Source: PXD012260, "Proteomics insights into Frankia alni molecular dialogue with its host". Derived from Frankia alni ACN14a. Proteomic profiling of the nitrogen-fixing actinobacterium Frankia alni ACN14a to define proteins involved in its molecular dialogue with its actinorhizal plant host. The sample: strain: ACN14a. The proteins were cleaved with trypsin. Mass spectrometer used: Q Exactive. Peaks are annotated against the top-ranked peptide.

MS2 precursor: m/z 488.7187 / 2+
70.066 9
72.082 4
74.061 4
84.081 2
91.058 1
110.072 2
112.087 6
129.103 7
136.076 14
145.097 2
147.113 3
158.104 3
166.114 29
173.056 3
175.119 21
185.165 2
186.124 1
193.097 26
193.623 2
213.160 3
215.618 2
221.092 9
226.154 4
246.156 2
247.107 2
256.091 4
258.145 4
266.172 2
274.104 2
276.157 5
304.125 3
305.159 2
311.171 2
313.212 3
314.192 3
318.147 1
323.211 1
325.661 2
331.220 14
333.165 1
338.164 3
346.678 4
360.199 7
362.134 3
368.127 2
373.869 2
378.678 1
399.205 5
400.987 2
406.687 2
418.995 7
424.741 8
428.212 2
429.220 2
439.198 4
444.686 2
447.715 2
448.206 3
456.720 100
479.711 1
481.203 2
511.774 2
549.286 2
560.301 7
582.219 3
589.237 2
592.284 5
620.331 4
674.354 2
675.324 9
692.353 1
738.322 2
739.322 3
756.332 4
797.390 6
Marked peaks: 112.087: R-17 immonium; 136.076: Y immonium; 175.119: y(1); 193.097: a(2); 221.092: b(2); 305.159: y(4)^2; 313.212: y(2)-18; 314.192: y(2)-17; 331.220: y(2); 346.678: y(5)-64^2; 368.127: b(3); 378.678: y(5)^2; 429.220: y(3)-17; 456.720: parent-64^2; 479.711: parent-18^2; 582.219: b(5)-64; 592.284: y(4)-17; 738.322: b(6)-64; 739.322: y(5)-17
Possible identities:
* GYM[Oxidation]YDRR (confidence 98%)
Modifications: oxidation on M3 | Error: -0.4 ppm | Bond coverage: 4 of 6 | Protein match: Proteasome subunit alpha (prcA, Q0RLT6) | Position in protein: 87-93 | Taxon: Frankia alni